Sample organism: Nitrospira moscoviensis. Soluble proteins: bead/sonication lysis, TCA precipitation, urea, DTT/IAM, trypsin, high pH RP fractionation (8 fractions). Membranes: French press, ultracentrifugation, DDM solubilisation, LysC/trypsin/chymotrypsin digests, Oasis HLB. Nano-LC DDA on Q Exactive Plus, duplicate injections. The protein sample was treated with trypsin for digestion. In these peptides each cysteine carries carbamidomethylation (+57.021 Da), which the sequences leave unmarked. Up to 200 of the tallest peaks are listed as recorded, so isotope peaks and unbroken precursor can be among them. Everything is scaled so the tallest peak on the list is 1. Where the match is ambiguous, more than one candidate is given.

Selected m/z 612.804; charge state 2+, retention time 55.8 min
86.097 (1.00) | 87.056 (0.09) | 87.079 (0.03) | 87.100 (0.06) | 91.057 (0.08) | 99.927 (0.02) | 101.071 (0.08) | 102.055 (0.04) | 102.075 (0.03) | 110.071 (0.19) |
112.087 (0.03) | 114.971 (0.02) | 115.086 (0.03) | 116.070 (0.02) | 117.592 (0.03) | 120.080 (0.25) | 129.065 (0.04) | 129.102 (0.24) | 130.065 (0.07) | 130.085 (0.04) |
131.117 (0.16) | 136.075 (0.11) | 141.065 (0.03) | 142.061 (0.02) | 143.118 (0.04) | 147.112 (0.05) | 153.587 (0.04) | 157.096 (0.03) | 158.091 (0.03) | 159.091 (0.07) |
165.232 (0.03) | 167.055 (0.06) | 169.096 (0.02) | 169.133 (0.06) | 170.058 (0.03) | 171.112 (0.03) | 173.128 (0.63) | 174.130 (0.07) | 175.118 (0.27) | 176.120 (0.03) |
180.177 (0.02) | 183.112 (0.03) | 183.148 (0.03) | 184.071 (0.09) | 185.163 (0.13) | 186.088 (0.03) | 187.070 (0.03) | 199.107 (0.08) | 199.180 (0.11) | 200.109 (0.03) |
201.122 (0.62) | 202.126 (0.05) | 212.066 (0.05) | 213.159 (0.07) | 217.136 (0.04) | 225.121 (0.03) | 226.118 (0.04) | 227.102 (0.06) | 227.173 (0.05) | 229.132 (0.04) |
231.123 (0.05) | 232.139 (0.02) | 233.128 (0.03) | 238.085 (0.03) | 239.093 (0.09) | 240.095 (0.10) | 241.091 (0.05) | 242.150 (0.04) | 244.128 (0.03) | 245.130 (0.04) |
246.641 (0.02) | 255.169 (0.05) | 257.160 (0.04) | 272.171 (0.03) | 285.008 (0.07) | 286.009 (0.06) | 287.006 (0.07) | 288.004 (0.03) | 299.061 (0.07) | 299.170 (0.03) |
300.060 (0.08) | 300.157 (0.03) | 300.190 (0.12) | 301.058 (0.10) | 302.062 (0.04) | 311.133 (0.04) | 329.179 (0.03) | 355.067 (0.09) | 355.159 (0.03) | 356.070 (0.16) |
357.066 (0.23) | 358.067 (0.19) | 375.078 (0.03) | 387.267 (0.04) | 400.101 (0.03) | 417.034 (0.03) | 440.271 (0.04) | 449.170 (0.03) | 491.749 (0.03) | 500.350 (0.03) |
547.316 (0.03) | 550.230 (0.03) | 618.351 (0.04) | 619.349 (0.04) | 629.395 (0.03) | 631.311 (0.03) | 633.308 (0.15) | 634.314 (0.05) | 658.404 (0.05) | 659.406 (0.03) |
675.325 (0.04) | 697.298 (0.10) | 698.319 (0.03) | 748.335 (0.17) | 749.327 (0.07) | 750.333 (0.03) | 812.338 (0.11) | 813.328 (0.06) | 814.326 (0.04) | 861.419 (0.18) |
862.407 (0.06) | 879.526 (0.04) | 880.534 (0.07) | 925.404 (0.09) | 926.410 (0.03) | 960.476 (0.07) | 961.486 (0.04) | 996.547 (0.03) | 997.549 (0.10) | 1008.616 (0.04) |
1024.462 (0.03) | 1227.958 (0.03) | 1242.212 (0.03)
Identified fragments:
- 175.118: y1
- 550.230: y4
- 697.298: y5
- 812.338: y6
- 925.404: y7
- 1024.462: y8
- 201.122: b2
- 300.190: b3
- 158.091: y1-NH3
- 633.308: y5-CH4SO
- 748.335: y6-CH4SO
- 861.419: y7-CH4SO
- 183.112: b2-H2O
- 173.128: a2
- 86.097: immonium L/I
- 87.056: immonium N
- 112.087: immonium R-NH3
- 120.080: immonium F
- 87.100: immonium L/I isotope
- 174.130: a2 isotope
- 176.120: y1 isotope
- 202.126: b2 isotope
- 634.314: y5-CH4SO isotope
- 926.410: y7 isotope
Hits:
1. SLVLDFNM[Oxidation]NR | 99%
Chemical formula: C52H85N15O17S; Matched intensity: 42%; Bonds covered: 6 of 9; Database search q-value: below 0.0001; Protein: Putative NADH-quinone oxidoreductase, subunit G (NITMOv2_0163, A0A0K2G6N0); Residues: 149-158; Species: Nitrospira moscoviensis
Probable second peptide in the scan: LQGVSINDKHIEIIVR [z=3] - b2 242.150, b3 299.170, y3 387.267, y4 500.350, y5 629.395